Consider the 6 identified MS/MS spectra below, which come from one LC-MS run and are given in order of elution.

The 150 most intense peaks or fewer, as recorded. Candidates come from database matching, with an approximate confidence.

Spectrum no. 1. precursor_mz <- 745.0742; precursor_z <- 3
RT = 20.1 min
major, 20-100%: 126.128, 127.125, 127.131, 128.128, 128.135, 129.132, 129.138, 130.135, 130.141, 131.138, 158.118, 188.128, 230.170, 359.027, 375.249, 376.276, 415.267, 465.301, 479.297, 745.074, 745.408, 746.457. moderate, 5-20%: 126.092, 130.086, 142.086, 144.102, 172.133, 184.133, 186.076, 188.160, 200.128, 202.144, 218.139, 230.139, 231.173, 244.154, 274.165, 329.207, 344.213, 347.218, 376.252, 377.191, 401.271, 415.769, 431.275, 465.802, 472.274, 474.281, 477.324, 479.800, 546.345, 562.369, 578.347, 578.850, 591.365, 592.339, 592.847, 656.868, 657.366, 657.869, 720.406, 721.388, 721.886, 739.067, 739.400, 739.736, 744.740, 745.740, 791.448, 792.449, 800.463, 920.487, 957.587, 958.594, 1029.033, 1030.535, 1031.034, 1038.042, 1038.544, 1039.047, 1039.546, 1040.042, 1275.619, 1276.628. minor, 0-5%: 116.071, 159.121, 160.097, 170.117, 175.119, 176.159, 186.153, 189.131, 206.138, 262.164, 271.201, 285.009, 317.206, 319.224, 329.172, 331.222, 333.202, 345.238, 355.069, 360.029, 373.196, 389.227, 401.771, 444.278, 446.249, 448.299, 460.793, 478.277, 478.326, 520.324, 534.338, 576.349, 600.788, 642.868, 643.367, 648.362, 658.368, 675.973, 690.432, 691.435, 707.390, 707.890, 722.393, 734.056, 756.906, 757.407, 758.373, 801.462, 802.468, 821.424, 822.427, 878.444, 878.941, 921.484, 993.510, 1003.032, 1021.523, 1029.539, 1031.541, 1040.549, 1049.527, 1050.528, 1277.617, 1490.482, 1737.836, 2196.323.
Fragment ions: y1 at 376.276 | y2 at 477.324 | y3 at 591.365 | y4 at 720.406 | y5 at 791.448 | y6 at 920.487 | y7 at 1049.527 | y9 at 1275.619 | b1 at 344.213 | b2 at 472.274 | b3^2+ at 415.267 | b4 at 957.587 | b4^2+ at 479.297 | b6^2+ at 592.339 | b7^2+ at 656.868 | b8^2+ at 721.388 | b9^2+ at 756.906 | b10^2+ at 821.424 | b11^2+ at 878.444 | b7-17^2+ at 648.362 | a2 at 444.278 | p-17^3+ at 739.067 | p^3+ at 744.740 | intact tag at 230.170 | reporter ion at 126.128 | reporter ion at 127.125 | reporter ion at 127.131 | reporter ion at 128.128 | reporter ion at 128.135 | reporter ion at 129.132 | reporter ion at 129.138 | reporter ion at 130.135 | reporter ion at 130.141 | reporter ion at 131.138 | intact tag isotope at 231.173 | b3^2+ isotope at 415.769 | y2 isotope at 478.326 | b4^2+ isotope at 479.800 | b7^2+ isotope at 657.366 | b7^2+ 2nd isotope at 657.869 | b7^2+ 3rd isotope at 658.368 | b8^2+ isotope at 721.886 | b8^2+ 2nd isotope at 722.393 | p-17^3+ isotope at 739.400 | p-17^3+ 2nd isotope at 739.736 | p^3+ isotope at 745.074 | p^3+ 2nd isotope at 745.408 | p^3+ 3rd isotope at 745.740 | b9^2+ isotope at 757.407 | y5 isotope at 792.449 | b11^2+ isotope at 878.941 | y6 isotope at 921.484 | b4 isotope at 958.594 | y7 isotope at 1050.528 | y9 isotope at 1276.628
Best candidate: (tmt)-NQK(tmt)QPEEEAENTK(tmt) via the M+1 peak
Probability correct: 99%
Other contenders: none found
PTMs: a TMT 6/10/11-plex tag on the N-terminus, a TMT 6/10/11-plex tag on K3 and a TMT 6/10/11-plex tag on K13
Formula: C86[13C]12H161N22[15N]3O33
Monoisotopic mass: 2231.2002 Da
Measured neutral mass: 2232.201 Da (M+1 peak)
Order not fixed by the main ion series: P5-E6

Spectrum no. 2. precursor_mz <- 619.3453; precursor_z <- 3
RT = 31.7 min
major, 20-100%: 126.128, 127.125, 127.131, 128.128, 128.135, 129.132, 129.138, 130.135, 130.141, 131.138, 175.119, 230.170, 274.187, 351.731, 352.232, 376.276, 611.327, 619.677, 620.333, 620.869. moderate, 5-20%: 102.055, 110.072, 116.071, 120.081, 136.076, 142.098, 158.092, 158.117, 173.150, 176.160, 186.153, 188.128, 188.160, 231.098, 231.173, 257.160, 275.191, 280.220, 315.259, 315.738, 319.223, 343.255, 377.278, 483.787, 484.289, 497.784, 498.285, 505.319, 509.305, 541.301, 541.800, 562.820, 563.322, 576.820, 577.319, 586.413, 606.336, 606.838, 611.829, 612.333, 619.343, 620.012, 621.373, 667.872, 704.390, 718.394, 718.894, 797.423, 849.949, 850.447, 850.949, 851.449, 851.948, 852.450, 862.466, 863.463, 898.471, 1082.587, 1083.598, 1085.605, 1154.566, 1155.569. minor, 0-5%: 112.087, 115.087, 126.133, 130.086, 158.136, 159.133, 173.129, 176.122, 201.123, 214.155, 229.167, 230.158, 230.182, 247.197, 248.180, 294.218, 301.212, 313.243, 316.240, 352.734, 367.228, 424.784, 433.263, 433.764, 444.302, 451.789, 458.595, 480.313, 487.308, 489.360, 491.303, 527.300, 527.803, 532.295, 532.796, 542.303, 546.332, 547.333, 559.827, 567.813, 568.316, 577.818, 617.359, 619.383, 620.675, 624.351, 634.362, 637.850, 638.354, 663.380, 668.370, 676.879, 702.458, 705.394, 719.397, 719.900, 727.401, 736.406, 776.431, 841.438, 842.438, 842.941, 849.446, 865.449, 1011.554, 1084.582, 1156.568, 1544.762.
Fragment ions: y1 at 175.119 | y2 at 274.187 | y5 at 617.359 | y6 at 704.390 | y8 at 862.466 | y10 at 1154.566 | b1^2+ at 294.218 | b2 at 702.458 | b2^2+ at 351.731 | b3^2+ at 433.263 | b4^2+ at 497.784 | b5^2+ at 541.301 | b6^2+ at 576.820 | b8^2+ at 676.879 | b9^2+ at 727.401 | y1-17 at 158.092 | y2-17 at 257.160 | b5-18^2+ at 532.295 | b6-18^2+ at 567.813 | b7-18^2+ at 611.327 | b8-18^2+ at 667.872 | b9-18^2+ at 718.394 | p^3+ at 619.343 | Imm-E at 102.055 | Imm-R-17 at 112.087 | Imm-Y at 136.076 | intact tag at 230.170 | reporter ion at 126.128 | reporter ion at 126.133 | reporter ion at 127.125 | reporter ion at 127.131 | reporter ion at 128.128 | reporter ion at 128.135 | reporter ion at 129.132 | reporter ion at 129.138 | reporter ion at 130.135 | reporter ion at 130.141 | reporter ion at 131.138 | y1 isotope at 176.122 | intact tag isotope at 231.173 | y2 isotope at 275.191 | b2^2+ isotope at 352.232 | b2^2+ 2nd isotope at 352.734 | b4^2+ isotope at 498.285 | b5^2+ isotope at 541.800 | b5^2+ 2nd isotope at 542.303 | b6-18^2+ isotope at 568.316 | b6^2+ isotope at 577.319 | b6^2+ 2nd isotope at 577.818 | b7-18^2+ isotope at 611.829 | b7-18^2+ 2nd isotope at 612.333 | p^3+ isotope at 619.677 | p^3+ 2nd isotope at 620.012 | b8-18^2+ isotope at 668.370 | y6 isotope at 705.394 | b9-18^2+ isotope at 718.894 | b9-18^2+ 2nd isotope at 719.397 | b9-18^2+ 3rd isotope at 719.900 | y8 isotope at 863.463 | y10 isotope at 1155.569 | y10 2nd isotope at 1156.568
Best candidate: (tmt)-K(tmt)DYESASLTEVR
Probability correct: 99%
Other contenders: none found
PTMs: a TMT 6/10/11-plex tag on the N-terminus and a TMT 6/10/11-plex tag on K1
Formula: C75[13C]8H136N18[15N]2O27
Monoisotopic mass: 1855.0093 Da
Measured neutral mass: 1855.014 Da
Specificity: one end was not made by the enzyme
Order not fixed by the main ion series: none

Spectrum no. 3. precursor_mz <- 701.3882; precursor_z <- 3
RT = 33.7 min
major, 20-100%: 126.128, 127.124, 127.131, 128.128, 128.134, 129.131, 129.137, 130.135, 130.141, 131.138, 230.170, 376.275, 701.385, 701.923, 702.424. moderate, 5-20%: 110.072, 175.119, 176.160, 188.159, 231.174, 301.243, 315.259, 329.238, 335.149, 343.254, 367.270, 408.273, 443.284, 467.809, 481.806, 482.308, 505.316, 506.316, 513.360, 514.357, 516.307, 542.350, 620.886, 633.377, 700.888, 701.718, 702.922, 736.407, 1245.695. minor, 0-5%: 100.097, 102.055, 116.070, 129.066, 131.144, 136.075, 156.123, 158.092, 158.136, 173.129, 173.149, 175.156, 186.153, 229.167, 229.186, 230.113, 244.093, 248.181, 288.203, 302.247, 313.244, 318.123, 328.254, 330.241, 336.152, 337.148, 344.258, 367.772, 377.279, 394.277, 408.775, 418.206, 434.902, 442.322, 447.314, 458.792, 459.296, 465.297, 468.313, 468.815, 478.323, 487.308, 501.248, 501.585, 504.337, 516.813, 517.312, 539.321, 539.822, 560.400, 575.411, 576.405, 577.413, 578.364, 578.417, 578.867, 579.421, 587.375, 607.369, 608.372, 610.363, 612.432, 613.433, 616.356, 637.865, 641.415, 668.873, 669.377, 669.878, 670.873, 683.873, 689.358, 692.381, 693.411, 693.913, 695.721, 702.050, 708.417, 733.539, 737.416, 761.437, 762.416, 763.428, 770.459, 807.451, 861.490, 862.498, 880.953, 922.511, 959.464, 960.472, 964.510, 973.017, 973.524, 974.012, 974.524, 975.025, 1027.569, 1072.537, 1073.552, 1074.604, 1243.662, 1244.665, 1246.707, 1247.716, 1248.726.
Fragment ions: y1 at 376.275 | y2 at 733.539 | y2^2+ at 367.270 | y4^2+ at 481.806 | y5^2+ at 539.321 | y7^2+ at 683.873 | b1 at 343.254 | b3 at 607.369 | b4 at 736.407 | b5 at 807.451 | a1 at 315.259 | a2 at 478.323 | a4 at 708.417 | p^3+ at 701.385 | Imm-E at 102.055 | Imm-Y at 136.075 | intact tag at 230.170 | reporter ion at 126.128 | reporter ion at 127.124 | reporter ion at 127.131 | reporter ion at 128.128 | reporter ion at 128.134 | reporter ion at 129.131 | reporter ion at 129.137 | reporter ion at 130.135 | reporter ion at 130.141 | reporter ion at 131.138 | reporter ion at 131.144 | intact tag isotope at 231.174 | b1 isotope at 344.258 | y2^2+ isotope at 367.772 | y1 isotope at 377.279 | y4^2+ isotope at 482.308 | y5^2+ isotope at 539.822 | b3 isotope at 608.372 | p^3+ isotope at 701.718 | p^3+ 2nd isotope at 702.050 | b4 isotope at 737.416
Best candidate: (tmt)-LYTEAW(diox)DNDK(tmt)K(tmt)
Probability correct: 90%
Other contenders: none found
PTMs: a TMT 6/10/11-plex tag on the N-terminus, dioxidation on W6, a TMT 6/10/11-plex tag on K10 and a TMT 6/10/11-plex tag on K11
Formula: C86[13C]12H151N18[15N]3O29
Monoisotopic mass: 2101.1300 Da
Measured neutral mass: 2101.143 Da
Order not fixed by the main ion series: Y2-T3, N8-D9

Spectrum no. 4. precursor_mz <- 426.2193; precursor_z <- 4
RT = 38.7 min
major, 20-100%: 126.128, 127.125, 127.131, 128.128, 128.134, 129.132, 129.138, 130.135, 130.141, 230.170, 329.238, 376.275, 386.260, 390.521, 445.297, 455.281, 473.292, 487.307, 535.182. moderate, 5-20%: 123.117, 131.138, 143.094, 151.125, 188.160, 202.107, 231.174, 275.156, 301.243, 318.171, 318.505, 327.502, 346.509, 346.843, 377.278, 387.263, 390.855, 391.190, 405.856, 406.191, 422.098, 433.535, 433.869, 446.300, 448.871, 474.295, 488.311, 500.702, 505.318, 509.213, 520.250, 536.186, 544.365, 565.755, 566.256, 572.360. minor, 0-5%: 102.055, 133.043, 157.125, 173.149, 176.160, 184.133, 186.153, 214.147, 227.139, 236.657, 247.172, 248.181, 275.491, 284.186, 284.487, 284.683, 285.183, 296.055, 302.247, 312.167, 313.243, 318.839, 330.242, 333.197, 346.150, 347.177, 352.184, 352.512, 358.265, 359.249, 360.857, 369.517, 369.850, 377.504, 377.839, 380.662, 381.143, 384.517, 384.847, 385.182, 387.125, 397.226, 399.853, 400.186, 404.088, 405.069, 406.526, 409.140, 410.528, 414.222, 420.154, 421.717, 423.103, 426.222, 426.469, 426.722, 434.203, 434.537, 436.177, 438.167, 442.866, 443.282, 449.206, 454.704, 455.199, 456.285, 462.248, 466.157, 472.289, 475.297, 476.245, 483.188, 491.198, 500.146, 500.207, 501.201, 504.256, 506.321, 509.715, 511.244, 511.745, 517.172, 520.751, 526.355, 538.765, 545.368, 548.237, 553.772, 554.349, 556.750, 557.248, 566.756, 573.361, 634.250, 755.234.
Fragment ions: y1 at 376.275 | y2 at 505.318 | y6^2+ at 509.213 | y7^2+ at 565.755 | b1 at 329.238 | b2 at 386.260 | b3 at 473.292 | b4 at 572.360 | y1-17 at 359.249 | y2-18 at 487.307 | y5-18^2+ at 436.177 | y6-18^2+ at 500.207 | y6-17^2+ at 500.702 | y7-18^2+ at 556.750 | b3-18 at 455.281 | b4-18 at 554.349 | a1 at 301.243 | a2 at 358.265 | a3 at 445.297 | a4 at 544.365 | p-18^4+ at 421.717 | p^4+ at 426.222 | int QE(ca) at 296.055 | int LQE(ca) at 409.140 | Imm-E at 102.055 | Imm-C(cam) at 133.043 | intact tag at 230.170 | reporter ion at 126.128 | reporter ion at 127.125 | reporter ion at 127.131 | reporter ion at 128.128 | reporter ion at 128.134 | reporter ion at 129.132 | reporter ion at 129.138 | reporter ion at 130.135 | reporter ion at 130.141 | reporter ion at 131.138 | intact tag isotope at 231.174 | a1 isotope at 302.247 | b1 isotope at 330.242 | y1 isotope at 377.278 | b2 isotope at 387.263 | p^4+ isotope at 426.469 | p^4+ 2nd isotope at 426.722 | a3 isotope at 446.300 | b3-18 isotope at 456.285 | b3 isotope at 474.295 | b3 2nd isotope at 475.297 | y2-18 isotope at 488.311 | y6-17^2+ isotope at 501.201 | y2 isotope at 506.321 | y6^2+ isotope at 509.715 | a4 isotope at 545.368 | y7-18^2+ isotope at 557.248 | y7^2+ isotope at 566.256 | y7^2+ 2nd isotope at 566.756 | b4 isotope at 573.361
Best candidate: (tmt)-VGSVLQEGC(cam)EK(tmt) with a calcium ion in place of two protons (+37.947 Da); the site is not settled
Probability correct: 90%
Other contenders: none found
Measured neutral mass: 1700.848 Da

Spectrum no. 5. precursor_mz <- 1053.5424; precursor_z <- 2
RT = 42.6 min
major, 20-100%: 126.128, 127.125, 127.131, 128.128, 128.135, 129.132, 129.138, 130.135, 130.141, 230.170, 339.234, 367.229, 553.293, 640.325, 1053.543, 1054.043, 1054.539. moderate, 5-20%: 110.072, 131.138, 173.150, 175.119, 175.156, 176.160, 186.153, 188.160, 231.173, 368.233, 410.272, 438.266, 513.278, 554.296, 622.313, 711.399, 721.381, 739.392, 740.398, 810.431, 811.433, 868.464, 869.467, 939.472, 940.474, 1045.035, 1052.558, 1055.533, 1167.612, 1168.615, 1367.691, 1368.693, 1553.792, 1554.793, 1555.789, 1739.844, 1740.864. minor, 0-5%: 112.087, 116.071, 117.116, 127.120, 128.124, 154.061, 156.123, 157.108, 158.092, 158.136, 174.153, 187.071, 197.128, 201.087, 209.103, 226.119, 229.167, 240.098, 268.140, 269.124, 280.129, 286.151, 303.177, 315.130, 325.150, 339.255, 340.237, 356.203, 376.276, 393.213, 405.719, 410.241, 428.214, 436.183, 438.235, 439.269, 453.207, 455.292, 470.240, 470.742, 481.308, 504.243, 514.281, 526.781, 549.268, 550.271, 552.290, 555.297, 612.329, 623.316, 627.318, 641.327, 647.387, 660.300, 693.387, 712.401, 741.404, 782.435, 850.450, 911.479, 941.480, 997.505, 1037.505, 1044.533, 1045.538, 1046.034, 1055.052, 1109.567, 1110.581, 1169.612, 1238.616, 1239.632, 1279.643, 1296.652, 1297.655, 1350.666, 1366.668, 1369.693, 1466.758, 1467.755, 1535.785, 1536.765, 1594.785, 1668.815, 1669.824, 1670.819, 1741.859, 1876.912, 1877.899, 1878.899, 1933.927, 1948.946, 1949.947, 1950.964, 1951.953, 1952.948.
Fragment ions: y1 at 175.119 | y2 at 303.177 | y5 at 627.318 | y7 at 868.464 | y8 at 997.505 | y10 at 1167.612 | y11 at 1296.652 | y12 at 1367.691 | y13 at 1466.758 | y14 at 1553.792 | y15 at 1668.815 | y16 at 1739.844 | b1 at 367.229 | b2 at 438.266 | b3 at 553.293 | b4 at 640.325 | b5 at 739.392 | b6 at 810.431 | b7 at 939.472 | b8^2+ at 526.781 | b9 at 1109.567 | b10 at 1238.616 | b11 at 1366.668 | y1-18 at 157.108 | y1-17 at 158.092 | y2-17 at 286.151 | y4-17 at 513.278 | y7-18 at 850.450 | y9-17 at 1037.505 | y12-17 at 1350.666 | y14-18 at 1535.785 | y14-17 at 1536.765 | b4-18 at 622.313 | b5-18 at 721.381 | a1 at 339.234 | a2 at 410.272 | a4 at 612.329 | a5 at 711.399 | a6 at 782.435 | a7 at 911.479 | p-18^2+ at 1044.533 | p-17^2+ at 1045.035 | p^2+ at 1053.543 | int AD at 187.071 | int AE at 201.087 | int GEQ at 315.130 | int ID(-h2o)N at 325.150 | int LGEQ at 428.214 | int ID(-h2o)NL at 438.235 | int QID(-h2o)N at 453.207 | Imm-H at 110.072 | Imm-R-17 at 112.087 | intact tag at 230.170 | reporter ion at 126.128 | reporter ion at 127.120 | reporter ion at 127.125 | reporter ion at 127.131 | reporter ion at 128.124 | reporter ion at 128.128 | reporter ion at 128.135 | reporter ion at 129.132 | reporter ion at 129.138 | reporter ion at 130.135 | reporter ion at 130.141 | reporter ion at 131.138 | intact tag isotope at 231.173 | a1 isotope at 340.237 | b1 isotope at 368.233 | b2 isotope at 439.269 | y4-17 isotope at 514.281 | b3 isotope at 554.296 | b3 2nd isotope at 555.297 | b4-18 isotope at 623.316 | b4 isotope at 641.327 | a5 isotope at 712.401 | b5 isotope at 740.398 | b5 2nd isotope at 741.404 | b6 isotope at 811.433 | y7 isotope at 869.467 | b7 isotope at 940.474 | b7 2nd isotope at 941.480 | p-17^2+ isotope at 1045.538 | p-17^2+ 2nd isotope at 1046.034 | p^2+ isotope at 1054.043 | p^2+ 2nd isotope at 1054.539 | y10 isotope at 1168.615 | y10 2nd isotope at 1169.612 | y11 isotope at 1297.655 | y12 isotope at 1368.693 | y12 2nd isotope at 1369.693 | y13 isotope at 1467.755 | y14 isotope at 1554.793 | y14 2nd isotope at 1555.789 | y15 isotope at 1669.824 | y15 2nd isotope at 1670.819
Best candidate: (tmt)-HADSVAELGEQID(-h2o)NLQR
Probability correct: 85%
Other contenders: other 15%
PTMs: a TMT 6/10/11-plex tag on the N-terminus and dehydration on D13
Formula: C86[13C]4H145N26[15N]O31
Monoisotopic mass: 2105.0704 Da
Measured neutral mass: 2105.070 Da
Order not fixed by the main ion series: D13-L15

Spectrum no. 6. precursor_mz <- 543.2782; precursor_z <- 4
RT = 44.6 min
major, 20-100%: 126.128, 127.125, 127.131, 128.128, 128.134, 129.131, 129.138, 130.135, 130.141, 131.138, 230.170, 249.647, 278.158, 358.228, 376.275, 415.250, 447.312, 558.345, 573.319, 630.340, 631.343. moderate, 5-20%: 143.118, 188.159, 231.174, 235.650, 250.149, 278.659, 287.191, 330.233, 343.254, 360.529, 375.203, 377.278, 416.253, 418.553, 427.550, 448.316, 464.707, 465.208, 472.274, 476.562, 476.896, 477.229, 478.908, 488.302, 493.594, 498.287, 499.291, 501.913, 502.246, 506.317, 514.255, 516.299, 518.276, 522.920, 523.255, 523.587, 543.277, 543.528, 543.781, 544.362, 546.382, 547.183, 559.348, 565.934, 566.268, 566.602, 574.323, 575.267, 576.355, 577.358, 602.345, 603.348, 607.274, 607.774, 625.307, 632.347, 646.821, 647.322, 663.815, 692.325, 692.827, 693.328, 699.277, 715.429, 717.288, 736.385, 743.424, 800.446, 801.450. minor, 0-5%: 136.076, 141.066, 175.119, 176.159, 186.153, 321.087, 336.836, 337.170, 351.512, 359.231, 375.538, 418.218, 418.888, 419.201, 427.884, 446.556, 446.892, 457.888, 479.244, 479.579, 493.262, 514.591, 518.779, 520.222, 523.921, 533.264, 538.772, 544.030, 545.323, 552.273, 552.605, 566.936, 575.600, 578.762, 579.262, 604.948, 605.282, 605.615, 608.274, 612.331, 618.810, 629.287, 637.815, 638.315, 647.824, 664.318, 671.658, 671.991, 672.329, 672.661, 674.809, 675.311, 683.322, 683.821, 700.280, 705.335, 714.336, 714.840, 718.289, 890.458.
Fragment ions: y1 at 376.275 | y2 at 447.312 | y3 at 576.355 | y4 at 736.385 | y6 at 890.458 | y8^2+ at 578.762 | y9^2+ at 629.287 | y11^2+ at 714.336 | b1 at 287.191 | b2 at 358.228 | b3 at 415.250 | b4 at 516.299 | b5 at 573.319 | b6 at 630.340 | b7 at 743.424 | b8 at 800.446 | y3-18 at 558.345 | y7-18^2+ at 520.222 | y11-18^2+ at 705.335 | b4-18 at 498.287 | b6-18 at 612.331 | a2 at 330.233 | a4 at 488.302 | a5 at 545.323 | a6 at 602.345 | a7 at 715.429 | p-18^4+ at 538.772 | p^4+ at 543.277 | intact tag at 230.170 | reporter ion at 126.128 | reporter ion at 127.125 | reporter ion at 127.131 | reporter ion at 128.128 | reporter ion at 128.134 | reporter ion at 129.131 | reporter ion at 129.138 | reporter ion at 130.135 | reporter ion at 130.141 | reporter ion at 131.138 | intact tag isotope at 231.174 | b2 isotope at 359.231 | y1 isotope at 377.278 | b3 isotope at 416.253 | y2 isotope at 448.316 | b4-18 isotope at 499.291 | p^4+ isotope at 543.528 | p^4+ 2nd isotope at 543.781 | p^4+ 3rd isotope at 544.030 | y3-18 isotope at 559.348 | b5 isotope at 574.323 | y3 isotope at 577.358 | y8^2+ isotope at 579.262 | a6 isotope at 603.348 | b6 isotope at 631.343 | b6 2nd isotope at 632.347 | y11^2+ isotope at 714.840 | b8 isotope at 801.450
Best candidate: (tmt)-GAGTGGLGLTVEGPC(cam)EAK(tmt) plus a calcium ion in place of two protons (+37.947 Da), site not determined
Probability correct: 90%
Other contenders: none found
Measured neutral mass: 2169.084 Da

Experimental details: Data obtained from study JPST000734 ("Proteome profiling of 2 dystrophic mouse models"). Sample from Mus musculus. Conditions of this sample: strain: C57BL/6 background; material: tibialis anterior muscle; health: mixed: healthy and Duchenne muscular dystrophy models; multiplexed genotypes: wild type, mdx, mdx52 (3 mice each); fraction: IEF fraction 58. The digestion used trypsin. Fragment spectra were generated by HCD and measured on Q Exactive.